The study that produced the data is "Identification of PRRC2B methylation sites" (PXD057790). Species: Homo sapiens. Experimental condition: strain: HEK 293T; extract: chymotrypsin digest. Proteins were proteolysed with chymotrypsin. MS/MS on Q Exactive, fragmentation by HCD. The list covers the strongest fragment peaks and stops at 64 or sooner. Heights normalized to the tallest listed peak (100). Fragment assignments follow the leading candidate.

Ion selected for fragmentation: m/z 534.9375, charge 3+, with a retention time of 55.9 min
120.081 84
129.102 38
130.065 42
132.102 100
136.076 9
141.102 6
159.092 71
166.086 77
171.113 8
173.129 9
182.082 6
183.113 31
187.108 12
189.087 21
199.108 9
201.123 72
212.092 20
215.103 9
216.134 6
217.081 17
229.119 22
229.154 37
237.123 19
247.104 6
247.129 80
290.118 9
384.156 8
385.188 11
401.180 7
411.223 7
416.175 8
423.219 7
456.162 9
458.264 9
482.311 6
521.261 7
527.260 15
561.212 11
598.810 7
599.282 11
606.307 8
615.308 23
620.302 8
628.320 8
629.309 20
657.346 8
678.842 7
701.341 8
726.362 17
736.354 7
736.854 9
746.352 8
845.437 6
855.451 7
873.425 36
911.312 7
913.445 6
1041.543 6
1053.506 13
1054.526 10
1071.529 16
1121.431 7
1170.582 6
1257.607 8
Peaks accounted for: 132.102 y1 | 247.129 y2 | 217.081 b2 | 458.264 b4 | 726.362 b6 | 873.425 b7 | 1071.529 b9 | 1257.607 b10 | 629.309 b10++ | 678.842 b11++ | 736.354 b12++ | 229.119 y2-H2O | 615.308 y5-H2O | 527.260 b9-H2O++ | 620.302 b10-H2O++ | 189.087 a2 | 845.437 a7 | 171.113 int(PT-CO) | 187.108 int(VD-CO) | 199.108 int(PT) | 215.103 int(VD) | 385.188 int(PTW) | 401.180 int(WVD) | 416.175 int(MHF) | 599.282 int(PTWVD) | 120.081 imm F | 159.092 imm W | 736.854 b12++ M+1
Candidate peptides: {"SEKIMHFPTWVDL": "99%"}
Formula: C75H111N17O20S
Calculated monoisotopic mass: 1601.7912 Da
Mass error: -0.3 ppm
Bond coverage: 8 of 12
Organism: Homo sapiens
Observed mass: 1601.791 Da